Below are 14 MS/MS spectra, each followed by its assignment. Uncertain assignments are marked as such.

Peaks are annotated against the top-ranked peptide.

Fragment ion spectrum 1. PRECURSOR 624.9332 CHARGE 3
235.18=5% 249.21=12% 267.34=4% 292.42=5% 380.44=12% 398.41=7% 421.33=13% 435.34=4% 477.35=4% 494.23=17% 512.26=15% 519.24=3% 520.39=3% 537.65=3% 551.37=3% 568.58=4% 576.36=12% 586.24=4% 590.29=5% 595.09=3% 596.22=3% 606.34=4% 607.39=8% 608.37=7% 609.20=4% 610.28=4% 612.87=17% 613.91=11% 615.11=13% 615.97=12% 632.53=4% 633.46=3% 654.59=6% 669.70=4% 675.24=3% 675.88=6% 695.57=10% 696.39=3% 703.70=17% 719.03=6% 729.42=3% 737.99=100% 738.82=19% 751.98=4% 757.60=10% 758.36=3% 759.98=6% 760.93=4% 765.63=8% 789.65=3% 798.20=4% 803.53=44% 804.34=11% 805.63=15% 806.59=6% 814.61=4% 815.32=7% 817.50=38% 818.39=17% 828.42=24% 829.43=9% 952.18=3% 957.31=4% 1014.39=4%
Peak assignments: 551.37 -> y4+, 815.32 -> y6+ +C[+45.9877]D, 952.18 -> y7+ +H, 576.36 -> y9++ +AQ, 737.99 -> y12++ +PII, 803.53 -> y13++ +M, 798.20 -> y6-NH3+, 249.21 -> b2-H2O+, 590.29 -> b5-H2O+
Top hit: EHMPIIAQHC[+45.9877]DNMMR isolated at M+1
P(correct): 98%

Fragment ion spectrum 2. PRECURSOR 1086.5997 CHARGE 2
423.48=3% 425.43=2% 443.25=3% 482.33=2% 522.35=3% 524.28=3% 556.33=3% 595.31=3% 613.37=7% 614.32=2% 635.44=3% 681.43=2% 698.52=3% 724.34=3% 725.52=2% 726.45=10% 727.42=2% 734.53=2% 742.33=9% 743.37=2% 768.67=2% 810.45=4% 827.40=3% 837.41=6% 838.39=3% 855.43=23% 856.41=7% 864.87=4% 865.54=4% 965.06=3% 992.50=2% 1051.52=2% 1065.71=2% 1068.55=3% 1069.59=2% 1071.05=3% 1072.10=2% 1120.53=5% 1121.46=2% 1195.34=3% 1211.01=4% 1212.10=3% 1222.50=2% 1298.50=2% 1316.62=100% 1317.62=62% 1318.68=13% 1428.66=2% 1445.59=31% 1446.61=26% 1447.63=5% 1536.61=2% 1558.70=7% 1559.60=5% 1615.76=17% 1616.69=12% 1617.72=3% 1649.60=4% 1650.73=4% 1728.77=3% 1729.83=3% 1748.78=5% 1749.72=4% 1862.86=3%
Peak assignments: 522.35 -> y4+, 635.44 -> y5+ +I, 734.53 -> y6+ +V, 1120.53 -> y9+ +EQE, 1316.62 -> y11+ +PV, 1445.59 -> y12+ +E, 1558.70 -> y13+ +L, 1615.76 -> y14+ +G, 1728.77 -> y15+ +L, 864.87 -> y15++, 965.06 -> y17++ +AE, 443.25 -> b4+, 556.33 -> b5+ +L, 613.37 -> b6+ +G, 726.45 -> b7+ +L, 855.43 -> b8+ +E, 1051.52 -> b10+ +PV, 1536.61 -> b14+, 1649.60 -> b15+ +I, 1748.78 -> b16+ +V, 1298.50 -> y11-H2O+, 1428.66 -> y12-NH3+, 595.31 -> b6-H2O+, 837.41 -> b8-H2O+, 827.40 -> a8+, 614.32 -> b6+ 13C, 727.42 -> b7+ 13C, 838.39 -> b8-H2O+ 13C, 856.41 -> b8+ 13C, 1121.46 -> y9+ 13C, 1317.62 -> y11+ 13C, 1446.61 -> y12+ 13C, 1559.60 -> y13+ 13C, 1616.69 -> y14+ 13C, 1650.73 -> b15+ 13C, 1729.83 -> y15+ 13C, 1749.72 -> b16+ 13C
Top hit: IEAELGLEPVEQEVIVLYK isolated at M+1
P(correct): 98%

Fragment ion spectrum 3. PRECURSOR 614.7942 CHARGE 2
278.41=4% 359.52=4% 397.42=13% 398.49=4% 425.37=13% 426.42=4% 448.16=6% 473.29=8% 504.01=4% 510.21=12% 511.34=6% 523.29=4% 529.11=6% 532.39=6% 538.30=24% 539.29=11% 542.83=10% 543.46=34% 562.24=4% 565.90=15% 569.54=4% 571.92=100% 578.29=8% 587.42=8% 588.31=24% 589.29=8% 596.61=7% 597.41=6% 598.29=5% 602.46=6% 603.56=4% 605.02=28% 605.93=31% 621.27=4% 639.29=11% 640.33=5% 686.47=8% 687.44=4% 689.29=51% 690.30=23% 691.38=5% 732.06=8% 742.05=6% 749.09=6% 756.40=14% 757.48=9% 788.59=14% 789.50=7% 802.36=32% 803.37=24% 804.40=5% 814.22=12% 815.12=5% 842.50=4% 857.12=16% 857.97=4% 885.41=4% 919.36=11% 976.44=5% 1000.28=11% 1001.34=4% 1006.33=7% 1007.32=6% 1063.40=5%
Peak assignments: 588.31 -> y6+, 689.29 -> y7+ +T, 802.36 -> y8+ +I, 425.37 -> b4+, 538.30 -> b5+ +I, 639.29 -> b6+ +T, 473.29 -> y5-H2O+, 621.27 -> b6-H2O+, 510.21 -> a5+, 605.02 -> p-H2O++, 426.42 -> b4+ 13C, 539.29 -> b5+ 13C, 589.29 -> y6+ 13C, 640.33 -> b6+ 13C, 690.30 -> y7+ 13C
Top hit: GYGFITPDDGGK isolated at M+2
P(correct): 65%

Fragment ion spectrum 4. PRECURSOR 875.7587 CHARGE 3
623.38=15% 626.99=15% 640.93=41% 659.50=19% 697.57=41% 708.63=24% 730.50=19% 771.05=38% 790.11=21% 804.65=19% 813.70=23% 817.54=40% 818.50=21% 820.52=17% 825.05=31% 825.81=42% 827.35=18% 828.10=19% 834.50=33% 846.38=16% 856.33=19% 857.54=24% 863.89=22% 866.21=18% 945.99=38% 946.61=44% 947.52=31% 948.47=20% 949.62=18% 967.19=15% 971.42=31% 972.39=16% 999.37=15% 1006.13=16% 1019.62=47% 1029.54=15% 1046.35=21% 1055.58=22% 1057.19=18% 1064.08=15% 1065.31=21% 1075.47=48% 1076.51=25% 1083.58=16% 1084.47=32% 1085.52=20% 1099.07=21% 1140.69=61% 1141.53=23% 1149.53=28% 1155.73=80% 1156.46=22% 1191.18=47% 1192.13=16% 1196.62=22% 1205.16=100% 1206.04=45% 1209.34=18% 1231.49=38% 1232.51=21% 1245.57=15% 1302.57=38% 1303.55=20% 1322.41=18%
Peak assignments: 659.50 -> y6+, 730.50 -> y7+ +A, 817.54 -> y8+ +S, 946.61 -> y9+ +E, 1075.47 -> y10+ +E, 1245.57 -> y12+ +GL, 623.38 -> y12++, 1302.57 -> y13+ +G, 708.63 -> y14++ +L, 790.11 -> y15++ +Y, 945.99 -> y17++ +C[+45.9877]Y, 1019.62 -> y18++ +F, 1083.58 -> y19++ +Q, 1140.69 -> y20++ +N, 1205.16 -> y21++ +E, 1046.35 -> b8+, 1209.34 -> b9+ +Y, 1322.41 -> b10+ +L, 866.21 -> b7-NH3+, 818.50 -> y8+ 13C, 947.52 -> y9+ 13C, 1076.51 -> y10+ 13C, 1303.55 -> y13+ 13C
Top hit: SKENQFC[+45.9877]YYLGGLEESATGILKK isolated at M+1
P(correct): 90%

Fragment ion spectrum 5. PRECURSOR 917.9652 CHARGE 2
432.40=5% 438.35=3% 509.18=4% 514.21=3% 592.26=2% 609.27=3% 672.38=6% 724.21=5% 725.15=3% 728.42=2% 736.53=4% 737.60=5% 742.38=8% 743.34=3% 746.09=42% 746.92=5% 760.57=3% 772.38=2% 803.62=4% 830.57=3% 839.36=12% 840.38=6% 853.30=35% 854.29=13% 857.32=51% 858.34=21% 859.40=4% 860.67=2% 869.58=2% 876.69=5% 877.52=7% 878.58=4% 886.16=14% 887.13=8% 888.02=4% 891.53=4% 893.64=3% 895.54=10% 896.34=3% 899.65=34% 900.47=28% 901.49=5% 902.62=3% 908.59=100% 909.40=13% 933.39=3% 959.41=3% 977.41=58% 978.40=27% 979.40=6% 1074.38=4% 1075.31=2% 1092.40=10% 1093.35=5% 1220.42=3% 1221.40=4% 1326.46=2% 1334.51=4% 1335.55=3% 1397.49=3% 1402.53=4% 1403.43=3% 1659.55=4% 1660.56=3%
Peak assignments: 432.40 -> y3+ +KER, 977.41 -> y8+, 1092.40 -> y9+ +D, 1334.51 -> y11+ +LE, 746.09 -> y12++ +R, 803.62 -> y13++ +D, 853.30 -> y14++ +V, 742.38 -> b6+, 857.32 -> b7+ +D, 1402.53 -> b12+, 959.41 -> y8-H2O+, 1074.38 -> y9-H2O+, 724.21 -> b6-H2O+, 839.36 -> b7-H2O+, 908.59 -> p-H2O++, 725.15 -> b6-H2O+ 13C, 743.34 -> b6+ 13C, 858.34 -> b7+ 13C, 978.40 -> y8+ 13C, 1075.31 -> y9-H2O+ 13C, 1093.35 -> y9+ 13C, 1335.55 -> y11+ 13C, 1403.43 -> b12+ 13C
Top hit: EVDRLEDTLTTEKER isolated at M+1
P(correct): 99%

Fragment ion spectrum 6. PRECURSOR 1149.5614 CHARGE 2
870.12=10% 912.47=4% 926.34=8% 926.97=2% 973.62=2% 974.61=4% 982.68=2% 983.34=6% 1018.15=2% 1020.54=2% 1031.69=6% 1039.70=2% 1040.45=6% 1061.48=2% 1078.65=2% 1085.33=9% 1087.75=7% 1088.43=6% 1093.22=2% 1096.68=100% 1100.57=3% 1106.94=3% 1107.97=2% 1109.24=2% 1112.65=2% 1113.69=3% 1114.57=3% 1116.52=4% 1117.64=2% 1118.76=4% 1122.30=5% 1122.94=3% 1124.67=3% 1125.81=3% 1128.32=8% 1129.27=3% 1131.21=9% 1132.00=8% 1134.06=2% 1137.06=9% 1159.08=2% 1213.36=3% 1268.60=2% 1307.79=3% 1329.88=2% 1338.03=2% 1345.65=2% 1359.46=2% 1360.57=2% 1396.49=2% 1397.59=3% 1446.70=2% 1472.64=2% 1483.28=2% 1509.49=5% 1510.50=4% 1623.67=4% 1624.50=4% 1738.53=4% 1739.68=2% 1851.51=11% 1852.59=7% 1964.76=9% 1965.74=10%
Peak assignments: 1360.57 -> y12+, 1397.59 -> b13+, 1624.50 -> b15+ +LN, 870.12 -> b16++ +D, 1096.68 -> b20++, 1122.30 -> b11-H2O+
Top hit: AC[+45.9877]VLSSIMSSN[+0.9840]KELNDIINLS
P(correct): 35%
Also possible: AC[+45.9877]VLSSIMSSNKELNDIINLS isolated at M+1, 25%

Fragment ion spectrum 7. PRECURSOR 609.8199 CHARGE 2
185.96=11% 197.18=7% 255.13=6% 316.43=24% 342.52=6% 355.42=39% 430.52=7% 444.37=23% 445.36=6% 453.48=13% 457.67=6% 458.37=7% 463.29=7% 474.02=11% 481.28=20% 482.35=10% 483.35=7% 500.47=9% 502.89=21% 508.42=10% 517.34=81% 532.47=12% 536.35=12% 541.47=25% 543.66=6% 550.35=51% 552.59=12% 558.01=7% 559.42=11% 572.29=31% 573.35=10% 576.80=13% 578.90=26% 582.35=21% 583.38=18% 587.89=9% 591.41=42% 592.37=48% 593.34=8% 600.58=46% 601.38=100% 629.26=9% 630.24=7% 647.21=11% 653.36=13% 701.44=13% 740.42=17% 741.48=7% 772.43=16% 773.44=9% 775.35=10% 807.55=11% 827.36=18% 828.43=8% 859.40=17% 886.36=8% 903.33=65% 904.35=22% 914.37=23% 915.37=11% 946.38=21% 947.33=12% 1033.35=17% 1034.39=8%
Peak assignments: 444.37 -> y4+, 572.29 -> y5+ +K, 701.44 -> y6+ +E, 772.43 -> y7+ +A, 859.40 -> y8+ +S, 430.52 -> y8++, 946.38 -> y9+ +S, 1033.35 -> y10+ +S, 517.34 -> y10++, 185.96 -> b2+ +NA, 647.21 -> b7+, 775.35 -> b8+ +K, 903.33 -> b9+ +K, 550.35 -> b11++ +PV, 543.66 -> y11-H2O++, 255.13 -> b3-H2O+, 629.26 -> b7-H2O+, 886.36 -> b9-NH3+, 600.58 -> p-H2O++, 445.36 -> y4+ 13C, 573.35 -> y5+ 13C, 773.44 -> y7+ 13C, 904.35 -> b9+ 13C, 947.33 -> y9+ 13C, 1034.39 -> y10+ 13C
Top hit: NASSSAEKKPVT
P(correct): 99%

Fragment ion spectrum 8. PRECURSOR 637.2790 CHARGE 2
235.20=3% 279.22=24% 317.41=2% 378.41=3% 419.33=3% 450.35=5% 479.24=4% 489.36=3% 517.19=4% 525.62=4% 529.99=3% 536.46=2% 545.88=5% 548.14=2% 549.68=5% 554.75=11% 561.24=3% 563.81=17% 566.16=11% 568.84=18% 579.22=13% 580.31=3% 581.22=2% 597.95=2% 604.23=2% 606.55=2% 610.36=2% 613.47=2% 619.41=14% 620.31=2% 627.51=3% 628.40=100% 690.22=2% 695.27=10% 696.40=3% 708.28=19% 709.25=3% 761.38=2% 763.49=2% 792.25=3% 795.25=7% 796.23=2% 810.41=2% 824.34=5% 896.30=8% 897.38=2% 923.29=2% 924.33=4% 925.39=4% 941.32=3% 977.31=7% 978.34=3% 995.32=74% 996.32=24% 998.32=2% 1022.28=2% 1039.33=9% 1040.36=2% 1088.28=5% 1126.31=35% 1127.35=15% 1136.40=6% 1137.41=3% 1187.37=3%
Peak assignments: 279.22 -> y2+ +ME, 479.24 -> y4+ +TV, 566.16 -> y5+ +S, 695.27 -> y6+ +E, 824.34 -> y7+ +E, 925.39 -> y8+ +T, 1088.28 -> y9+ +Y, 450.35 -> b4+, 579.22 -> b5+ +E, 708.28 -> b6+ +E, 795.25 -> b7+ +S, 896.30 -> b8+ +T, 995.32 -> b9+ +V, 1126.31 -> b10+ +M, 563.81 -> b10++, 548.14 -> y5-H2O+, 561.24 -> b5-H2O+, 690.22 -> b6-H2O+, 977.31 -> b9-H2O+, 554.75 -> b10-H2O++, 628.40 -> p-H2O++, 580.31 -> b5+ 13C, 696.40 -> y6+ 13C, 709.25 -> b6+ 13C, 796.23 -> b7+ 13C, 897.38 -> b8+ 13C, 996.32 -> b9+ 13C, 1127.35 -> b10+ 13C
Top hit: GKYTEESTVME
P(correct): 99%

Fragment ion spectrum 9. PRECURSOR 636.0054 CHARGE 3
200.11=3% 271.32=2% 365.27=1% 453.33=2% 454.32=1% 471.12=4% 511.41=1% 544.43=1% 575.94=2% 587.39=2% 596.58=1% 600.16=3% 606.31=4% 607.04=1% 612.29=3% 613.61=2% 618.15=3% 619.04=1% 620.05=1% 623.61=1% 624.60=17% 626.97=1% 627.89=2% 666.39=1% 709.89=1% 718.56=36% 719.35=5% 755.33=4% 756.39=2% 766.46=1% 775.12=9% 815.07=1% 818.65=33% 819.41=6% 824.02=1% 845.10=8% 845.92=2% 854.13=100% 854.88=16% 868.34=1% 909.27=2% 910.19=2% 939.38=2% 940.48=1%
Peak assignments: 755.33 -> y7+, 718.56 -> y14++, 775.12 -> y15++ +L, 818.65 -> y16++ +S, 854.13 -> y17++ +A, 612.29 -> y18+++ +Q, 200.11 -> b2+ +AQ, 471.12 -> b5+ +ASL, 845.10 -> y17-H2O++, 453.33 -> b5-H2O+, 624.60 -> b13-H2O++, 756.39 -> y7+ 13C
Top hit: AQASLPANTIAIN[+0.9840]GHGEIK
P(correct): 85%

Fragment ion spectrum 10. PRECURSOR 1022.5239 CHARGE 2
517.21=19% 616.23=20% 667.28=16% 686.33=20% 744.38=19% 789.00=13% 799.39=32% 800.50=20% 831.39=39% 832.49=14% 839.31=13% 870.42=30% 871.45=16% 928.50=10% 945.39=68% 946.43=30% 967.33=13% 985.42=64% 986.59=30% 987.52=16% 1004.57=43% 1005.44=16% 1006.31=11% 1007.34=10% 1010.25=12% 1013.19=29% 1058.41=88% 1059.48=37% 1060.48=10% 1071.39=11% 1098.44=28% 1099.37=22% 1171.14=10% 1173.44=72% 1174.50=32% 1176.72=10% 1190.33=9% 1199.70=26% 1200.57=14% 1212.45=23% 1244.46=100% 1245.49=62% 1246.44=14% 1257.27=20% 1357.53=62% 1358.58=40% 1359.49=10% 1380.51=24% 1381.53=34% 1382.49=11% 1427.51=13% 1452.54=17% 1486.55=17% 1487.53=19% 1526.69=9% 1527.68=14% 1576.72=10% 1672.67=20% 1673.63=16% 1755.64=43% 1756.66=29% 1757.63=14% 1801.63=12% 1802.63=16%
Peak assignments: 517.21 -> y4+, 616.23 -> y5+ +V, 744.38 -> y6+ +Q, 831.39 -> y7+ +S, 945.39 -> y8+ +N, 1058.41 -> y9+ +L, 1173.44 -> y10+ +D, 1244.46 -> y11+ +A, 1357.53 -> y12+ +I, 1486.55 -> y13+ +E, 1672.67 -> y14+ +W, 1801.63 -> y15+ +E, 686.33 -> b5+, 799.39 -> b6+ +I, 870.42 -> b7+ +A, 985.42 -> b8+ +D, 1098.44 -> b9+ +L, 1212.45 -> b10+ +N, 1427.51 -> b12+ +SQ, 1526.69 -> b13+ +V, 1755.64 -> b15+ +ND, 967.33 -> b8-H2O+, 1013.19 -> p-H2O++, 800.50 -> b6+ 13C, 832.49 -> y7+ 13C, 871.45 -> b7+ 13C, 946.43 -> y8+ 13C, 986.59 -> b8+ 13C, 1059.48 -> y9+ 13C, 1099.37 -> b9+ 13C, 1174.50 -> y10+ 13C, 1245.49 -> y11+ 13C, 1358.58 -> y12+ 13C, 1487.53 -> y13+ 13C, 1673.63 -> y14+ 13C, 1756.66 -> b15+ 13C, 1802.63 -> y15+ 13C
Top hit: LKEWEIADLNSQVNDLR isolated at M+1
P(correct): 85%

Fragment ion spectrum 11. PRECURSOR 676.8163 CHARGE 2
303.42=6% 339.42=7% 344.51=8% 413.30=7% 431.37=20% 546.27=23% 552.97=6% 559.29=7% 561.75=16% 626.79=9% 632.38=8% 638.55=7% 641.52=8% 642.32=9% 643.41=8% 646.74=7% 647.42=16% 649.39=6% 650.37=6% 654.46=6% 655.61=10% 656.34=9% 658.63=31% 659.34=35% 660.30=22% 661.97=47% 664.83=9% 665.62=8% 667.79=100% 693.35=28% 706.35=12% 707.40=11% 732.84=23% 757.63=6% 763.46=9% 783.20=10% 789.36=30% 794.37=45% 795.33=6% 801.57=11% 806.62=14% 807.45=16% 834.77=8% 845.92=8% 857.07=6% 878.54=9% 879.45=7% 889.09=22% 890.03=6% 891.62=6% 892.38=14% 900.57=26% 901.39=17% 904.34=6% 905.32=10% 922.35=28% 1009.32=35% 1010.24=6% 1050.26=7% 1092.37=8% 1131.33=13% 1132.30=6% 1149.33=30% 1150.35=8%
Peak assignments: 303.42 -> y3+ +VGK, 431.37 -> y4+ +Q, 546.27 -> y5+ +D, 693.35 -> y6+ +F, 794.37 -> y7+ +T, 1009.32 -> y9+ +SQ, 561.75 -> y10++ +L, 559.29 -> b5+, 807.45 -> b7+ +TF, 1050.26 -> b9+ +DQ, 1149.33 -> b10+ +V, 642.32 -> b6-H2O+, 789.36 -> b7-H2O+, 1131.33 -> b10-H2O+, 905.32 -> b8-NH3+ or y8-NH3+, 922.35 -> y8+ or b8+, 667.79 -> p-H2O++, 795.33 -> y7+ 13C, 1010.24 -> y9+ 13C, 1132.30 -> b10-H2O+ 13C, 1150.35 -> b10+ 13C
Top hit: N[+0.9840]DLSQTFDQVGK
P(correct): 98%

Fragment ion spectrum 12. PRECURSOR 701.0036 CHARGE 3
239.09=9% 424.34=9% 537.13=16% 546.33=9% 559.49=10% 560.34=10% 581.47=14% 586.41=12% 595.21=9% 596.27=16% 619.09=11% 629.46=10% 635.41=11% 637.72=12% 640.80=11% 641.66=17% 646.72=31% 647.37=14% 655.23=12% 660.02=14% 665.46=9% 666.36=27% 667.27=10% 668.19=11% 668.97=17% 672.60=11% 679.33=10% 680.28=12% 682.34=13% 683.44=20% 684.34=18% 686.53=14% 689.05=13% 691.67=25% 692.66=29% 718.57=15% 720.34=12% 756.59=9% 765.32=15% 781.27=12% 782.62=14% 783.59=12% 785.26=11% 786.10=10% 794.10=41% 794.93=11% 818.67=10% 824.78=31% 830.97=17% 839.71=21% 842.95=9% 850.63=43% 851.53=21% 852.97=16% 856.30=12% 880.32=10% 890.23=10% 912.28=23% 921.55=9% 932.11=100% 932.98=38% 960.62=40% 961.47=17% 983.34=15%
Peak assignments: no ion series assigned
Top hit: no peptide assigned

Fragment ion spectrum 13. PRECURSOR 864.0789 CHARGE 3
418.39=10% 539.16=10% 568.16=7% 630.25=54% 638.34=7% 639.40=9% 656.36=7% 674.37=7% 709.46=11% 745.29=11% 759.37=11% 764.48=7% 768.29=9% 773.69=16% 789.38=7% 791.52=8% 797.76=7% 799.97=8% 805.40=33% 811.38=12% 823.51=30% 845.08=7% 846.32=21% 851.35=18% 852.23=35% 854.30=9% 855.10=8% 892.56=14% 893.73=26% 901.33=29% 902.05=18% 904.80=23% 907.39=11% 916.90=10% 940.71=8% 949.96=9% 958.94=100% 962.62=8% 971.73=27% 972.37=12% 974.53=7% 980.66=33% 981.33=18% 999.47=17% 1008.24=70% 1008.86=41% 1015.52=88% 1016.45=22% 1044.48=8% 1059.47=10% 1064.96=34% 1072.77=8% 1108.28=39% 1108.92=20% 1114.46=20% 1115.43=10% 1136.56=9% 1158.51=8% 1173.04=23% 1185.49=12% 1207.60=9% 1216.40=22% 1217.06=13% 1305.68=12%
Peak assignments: 418.39 -> y4+, 630.25 -> y6+ +PD, 759.37 -> y7+ +E, 709.46 -> y13++, 823.51 -> y15++ +VE, 901.33 -> y17++ +GV, 958.94 -> y18++ +N[+0.9840], 1008.24 -> y19++ +V, 1064.96 -> y20++ +L, 1108.28 -> y21++ +S, 1173.04 -> y22++ +E, 1217.06 -> y23++ +S, 674.37 -> b7+, 789.38 -> b8+ +N[+0.9840], 846.32 -> b9+ +G, 1044.48 -> b11+ +VV, 916.90 -> b18++, 980.66 -> b19++ +E, 892.56 -> y17-H2O++, 656.36 -> b7-H2O+, 907.39 -> b18-H2O++
Top hit: SASESLVN[+0.9840]GVVEGHYSLTEPDGSVR
P(correct): 98%

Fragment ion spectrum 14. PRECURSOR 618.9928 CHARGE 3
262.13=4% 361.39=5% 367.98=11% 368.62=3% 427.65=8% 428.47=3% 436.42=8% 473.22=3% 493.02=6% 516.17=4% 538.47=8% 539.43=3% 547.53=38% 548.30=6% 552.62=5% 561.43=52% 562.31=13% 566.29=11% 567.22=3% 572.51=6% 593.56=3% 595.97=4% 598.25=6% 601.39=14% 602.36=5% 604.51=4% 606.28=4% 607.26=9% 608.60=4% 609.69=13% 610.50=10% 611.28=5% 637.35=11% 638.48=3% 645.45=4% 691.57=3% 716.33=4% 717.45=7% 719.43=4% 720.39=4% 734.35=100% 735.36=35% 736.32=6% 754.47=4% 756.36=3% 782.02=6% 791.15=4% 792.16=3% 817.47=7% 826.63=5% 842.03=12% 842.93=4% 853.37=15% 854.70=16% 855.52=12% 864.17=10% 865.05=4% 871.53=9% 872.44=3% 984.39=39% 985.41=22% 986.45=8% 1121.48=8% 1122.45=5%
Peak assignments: 566.29 -> y6+, 637.35 -> y7+ +A, 734.35 -> y8+ +P, 871.53 -> y9+ +H, 436.42 -> y9++, 842.03 -> y16++, 754.47 -> b7+, 853.37 -> b8+ +V, 984.39 -> b9+ +M, 1121.48 -> b10+ +H, 561.43 -> b10++, 609.69 -> b11++ +P, 645.45 -> b12++ +A, 826.63 -> b16++, 854.70 -> b17++ +G, 716.33 -> y8-H2O+, 367.98 -> y11+++ or y8++, 567.22 -> y6+ 13C, 638.48 -> y7+ 13C, 735.36 -> y8+ 13C, 872.44 -> y9+ 13C, 985.41 -> b9+ 13C, 1122.45 -> b10+ 13C
Top hit: ATTNRPIVMHPAFGSAGK
P(correct): 99%

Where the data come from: Sampled organism(s): Bemisia tabaci. Whole-body proteomes of nine laboratory-reared whitefly populations from two cryptic species (MEAM1 and MED) differing in their ability to transmit Tomato yellow leaf curl virus were compared. The aim was to find insect and bacterial symbiont proteins associated with efficient virus transmission, with three biological and three technical replicates per population. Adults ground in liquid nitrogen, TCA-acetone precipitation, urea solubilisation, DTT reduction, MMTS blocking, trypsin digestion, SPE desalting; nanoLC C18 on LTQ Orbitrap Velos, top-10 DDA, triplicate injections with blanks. Recorded for this sample: material: whole adult insects; medium: cotton seedlings. enzyme=trypsin. Data were collected on LTQ Orbitrap Velos. Fragment tolerance: 0.5 m/z.